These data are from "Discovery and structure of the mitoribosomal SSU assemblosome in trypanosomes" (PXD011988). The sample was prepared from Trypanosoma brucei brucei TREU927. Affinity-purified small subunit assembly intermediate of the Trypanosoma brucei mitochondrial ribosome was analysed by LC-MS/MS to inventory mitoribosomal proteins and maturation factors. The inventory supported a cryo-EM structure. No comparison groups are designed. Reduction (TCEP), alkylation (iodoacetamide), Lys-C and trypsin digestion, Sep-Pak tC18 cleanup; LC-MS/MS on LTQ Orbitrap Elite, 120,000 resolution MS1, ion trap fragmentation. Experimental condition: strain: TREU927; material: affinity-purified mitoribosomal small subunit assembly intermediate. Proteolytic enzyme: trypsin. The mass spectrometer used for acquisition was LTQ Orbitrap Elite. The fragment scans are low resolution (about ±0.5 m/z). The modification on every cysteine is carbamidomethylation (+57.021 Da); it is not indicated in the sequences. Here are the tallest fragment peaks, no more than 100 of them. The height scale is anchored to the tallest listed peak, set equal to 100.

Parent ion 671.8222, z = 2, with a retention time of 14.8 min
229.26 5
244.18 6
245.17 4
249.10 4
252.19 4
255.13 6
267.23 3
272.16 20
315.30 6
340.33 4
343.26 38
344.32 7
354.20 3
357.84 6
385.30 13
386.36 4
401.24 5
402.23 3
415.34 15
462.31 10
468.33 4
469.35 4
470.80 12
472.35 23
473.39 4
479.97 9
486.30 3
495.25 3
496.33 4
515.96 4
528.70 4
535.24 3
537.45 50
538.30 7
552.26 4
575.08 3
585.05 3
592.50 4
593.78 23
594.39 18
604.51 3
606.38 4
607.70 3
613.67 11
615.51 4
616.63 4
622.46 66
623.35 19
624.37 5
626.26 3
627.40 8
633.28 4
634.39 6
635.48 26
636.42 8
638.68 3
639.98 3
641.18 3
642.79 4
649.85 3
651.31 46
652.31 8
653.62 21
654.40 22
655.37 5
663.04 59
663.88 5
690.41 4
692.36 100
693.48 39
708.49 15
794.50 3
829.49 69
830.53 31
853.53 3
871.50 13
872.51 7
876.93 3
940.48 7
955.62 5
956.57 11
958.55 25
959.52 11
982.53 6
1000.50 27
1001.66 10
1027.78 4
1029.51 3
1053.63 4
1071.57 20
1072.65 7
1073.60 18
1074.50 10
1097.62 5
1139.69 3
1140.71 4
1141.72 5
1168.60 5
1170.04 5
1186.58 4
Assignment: VGIDEHGYEAPR
Confidence: 0.99
Also possible: nothing close
Mods: none
Formula: C58H87N17O20
Monoisotopic mass: 1341.6313 Da
Mass error: -1.1 ppm
Share of listed intensity explained: 72%
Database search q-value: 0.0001
Order not shown by the fragments: P11-R12
Peaks accounted for:
| m/z | ion |
|---|---|
| 272.16 | y2 |
| 343.26 | y3 |
| 472.35 | y4 |
| 635.48 | y5 |
| 692.36 | y6 |
| 829.49 | y7 |
| 415.34 | y7++ |
| 958.55 | y8 |
| 479.97 | y8++ |
| 1073.60 | y9 |
| 537.45 | y9++ |
| 1186.58 | y10 |
| 593.78 | y10++ |
| 622.46 | y11++ |
| 385.30 | b4 |
| 651.31 | b6 |
| 708.49 | b7 |
| 871.50 | b8 |
| 1000.50 | b9 |
| 1071.57 | b10 |
| 940.48 | y8-H2O |
| 470.80 | y8-H2O++ |
| 252.19 | b3-H2O |
| 496.33 | b5-H2O |
| 690.41 | b7-H2O |
| 853.53 | b8-H2O |
| 982.53 | b9-H2O |
| 1053.63 | b10-H2O |
| 486.30 | a5 |
| 663.04 | p-H2O++ |
| 386.36 | b4 iso1 |
| 473.39 | y4 iso1 |
| 636.42 | y5 iso1 |
| 652.31 | b6 iso1 |
| 693.48 | y6 iso1 |
| 830.53 | y7 iso1 |
| 872.51 | b8 iso1 |
| 959.52 | y8 iso1 |
| 1001.66 | b9 iso1 |
| 1072.65 | b10 iso1 |
| 1074.50 | y9 iso1 |